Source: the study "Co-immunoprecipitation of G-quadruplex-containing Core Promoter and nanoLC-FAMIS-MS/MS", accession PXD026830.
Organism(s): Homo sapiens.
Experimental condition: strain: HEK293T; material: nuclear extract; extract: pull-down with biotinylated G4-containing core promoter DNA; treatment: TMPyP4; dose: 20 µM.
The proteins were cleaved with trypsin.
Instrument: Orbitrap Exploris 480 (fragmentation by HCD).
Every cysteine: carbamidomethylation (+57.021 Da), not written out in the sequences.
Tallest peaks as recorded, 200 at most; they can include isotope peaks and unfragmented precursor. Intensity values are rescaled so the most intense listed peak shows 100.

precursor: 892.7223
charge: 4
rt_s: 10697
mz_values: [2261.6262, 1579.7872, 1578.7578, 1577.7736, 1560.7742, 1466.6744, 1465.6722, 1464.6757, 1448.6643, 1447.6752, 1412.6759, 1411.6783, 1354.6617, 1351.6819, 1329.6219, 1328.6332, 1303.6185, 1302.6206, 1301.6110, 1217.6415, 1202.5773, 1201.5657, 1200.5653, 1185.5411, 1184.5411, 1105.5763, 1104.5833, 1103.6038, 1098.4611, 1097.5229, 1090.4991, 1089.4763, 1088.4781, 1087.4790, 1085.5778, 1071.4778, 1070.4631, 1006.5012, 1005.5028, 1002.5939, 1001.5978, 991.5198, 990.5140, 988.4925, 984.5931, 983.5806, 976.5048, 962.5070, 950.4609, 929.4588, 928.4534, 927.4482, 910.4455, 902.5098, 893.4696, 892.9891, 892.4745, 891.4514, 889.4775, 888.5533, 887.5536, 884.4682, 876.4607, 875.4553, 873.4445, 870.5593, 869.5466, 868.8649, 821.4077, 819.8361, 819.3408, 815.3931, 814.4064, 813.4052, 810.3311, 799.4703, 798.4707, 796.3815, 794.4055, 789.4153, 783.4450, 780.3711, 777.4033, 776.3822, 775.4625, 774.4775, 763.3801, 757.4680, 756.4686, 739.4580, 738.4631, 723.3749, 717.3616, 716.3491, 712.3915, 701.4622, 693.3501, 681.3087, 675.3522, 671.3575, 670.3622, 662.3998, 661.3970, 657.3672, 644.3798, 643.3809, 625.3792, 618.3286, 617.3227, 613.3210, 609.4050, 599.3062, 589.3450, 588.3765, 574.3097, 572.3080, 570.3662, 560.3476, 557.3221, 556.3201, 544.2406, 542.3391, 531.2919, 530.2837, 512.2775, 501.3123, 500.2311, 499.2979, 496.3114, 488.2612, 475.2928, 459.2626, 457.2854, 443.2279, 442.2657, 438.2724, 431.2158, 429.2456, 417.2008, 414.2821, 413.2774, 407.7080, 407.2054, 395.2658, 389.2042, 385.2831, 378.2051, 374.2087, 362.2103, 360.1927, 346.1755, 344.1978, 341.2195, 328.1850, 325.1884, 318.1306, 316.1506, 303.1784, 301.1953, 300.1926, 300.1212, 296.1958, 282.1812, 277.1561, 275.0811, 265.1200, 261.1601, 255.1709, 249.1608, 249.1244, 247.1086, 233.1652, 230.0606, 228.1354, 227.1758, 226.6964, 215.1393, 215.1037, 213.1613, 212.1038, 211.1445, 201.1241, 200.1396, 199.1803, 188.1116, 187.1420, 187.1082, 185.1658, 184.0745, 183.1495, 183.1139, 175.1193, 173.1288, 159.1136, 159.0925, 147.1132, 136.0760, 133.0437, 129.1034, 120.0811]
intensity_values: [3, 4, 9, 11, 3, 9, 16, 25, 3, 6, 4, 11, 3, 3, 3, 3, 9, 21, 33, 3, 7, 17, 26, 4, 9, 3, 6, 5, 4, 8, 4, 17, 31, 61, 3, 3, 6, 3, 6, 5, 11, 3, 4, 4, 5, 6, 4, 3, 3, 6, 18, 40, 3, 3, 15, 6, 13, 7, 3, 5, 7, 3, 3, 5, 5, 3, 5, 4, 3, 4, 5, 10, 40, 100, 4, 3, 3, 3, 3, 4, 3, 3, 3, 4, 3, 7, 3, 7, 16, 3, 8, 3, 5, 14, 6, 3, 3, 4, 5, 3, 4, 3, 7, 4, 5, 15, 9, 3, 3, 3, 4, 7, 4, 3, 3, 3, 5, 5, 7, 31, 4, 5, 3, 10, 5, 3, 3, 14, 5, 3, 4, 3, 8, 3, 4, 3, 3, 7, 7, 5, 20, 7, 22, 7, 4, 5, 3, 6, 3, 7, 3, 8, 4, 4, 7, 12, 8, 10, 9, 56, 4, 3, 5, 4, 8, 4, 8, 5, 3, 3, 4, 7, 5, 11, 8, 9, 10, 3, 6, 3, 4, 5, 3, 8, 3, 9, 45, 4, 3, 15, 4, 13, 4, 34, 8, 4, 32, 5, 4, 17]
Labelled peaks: 175.1193 (y1), 303.1784 (y2), 499.2979 (y4), 556.3201 (y5), 716.3491 (y6), 813.4052 (y7), 407.2054 (y7(2+)), 927.4482 (y8), 1087.4790 (y9), 544.2406 (y9(2+)), 1200.5653 (y10), 1301.6110 (y11), 1464.6757 (y12), 1577.7736 (y13), 187.1082 (b2), 300.1926 (b3), 413.2774 (b4), 560.3476 (b5), 661.3970 (b6), 774.4775 (b7), 887.5536 (b8), 1001.5978 (b9), 796.3815 (y7-17), 1070.4631 (y9-17), 780.3711 (y13-18(2+)), 282.1812 (b3-18), 395.2658 (b4-18), 542.3391 (b5-18), 643.3809 (b6-18), 756.4686 (b7-18), 869.5466 (b8-18), 159.1136 (a2), 385.2831 (a4), 173.1288 (SI-28 internal), 183.1139 (SI-18 internal), 183.1495 (PI-28 internal), 185.1658 (VL-28 internal), 199.1803 (LL-28 internal), 200.1396 (LN-28 internal), 201.1241 (SI internal), 211.1445 (PI internal), 212.1038 (NP internal), 213.1613 (VL internal), 215.1037 (DV internal), 215.1393 (TI internal), 227.1758 (LL internal), 228.1354 (LN internal), 233.1652 (LF-28 internal), 247.1086 (YT-18 internal), 249.1244 (FT internal), 249.1608 (IY-28 internal), 261.1601 (LF internal), 265.1200 (YT internal), 275.0811 (CN internal), 277.1561 (IY internal), 300.1212 (TTD-18 internal), 316.1506 (TDV internal), 318.1306 (TTD internal), 325.1884 (LNP internal), 328.1850 (DVL internal), 341.2195 (ILN internal), 344.1978 (LFT-18 internal), 360.1927 (LYT-18 internal), 362.2103 (LFT internal), 374.2087 (PIY internal), 378.2051 (LYT internal), 417.2008 (TTDV internal), 431.2158 (ITTD internal), 438.2724 (ILNP internal), 442.2657 (TILN internal), 475.2928 (LLFT internal), 120.0811 (imm(F)), 133.0437 (imm(C(cam))), 136.0760 (imm(Y)), 188.1116 (b2+i), 301.1953 (b3+i), 407.7080 (y7(2+)+i), 414.2821 (b4+i), 557.3221 (y5+i), 644.3798 (b6-18+i), 662.3998 (b6+i), 757.4680 (b7-18+i), 814.4064 (y7+i), 888.5533 (b8+i), 928.4534 (y8+i), 929.4588 (y8+2i), 1002.5939 (b9+i), 1088.4781 (y9+i), 1089.4763 (y9+2i), 1201.5657 (y10+i), 1202.5773 (y10+2i), 1302.6206 (y11+i), 1303.6185 (y11+2i), 1465.6722 (y12+i), 1466.6744 (y12+2i)
Rank 1: SVLLFTILNPIYSITTDVLYTICNPCGPVQR
Est. probability: 99%
Alternatives: none
Modified residues: only the fixed ones
Error: +2.4 ppm
Share of listed intensity explained: 71%
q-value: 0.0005
Protein match: Heterogeneous nuclear ribonucleoprotein L (HNRNPL, P14866)
Residues: 193-223
Precursor neutral mass: 3566.860 Da
Cleavage: one end was not made by the enzyme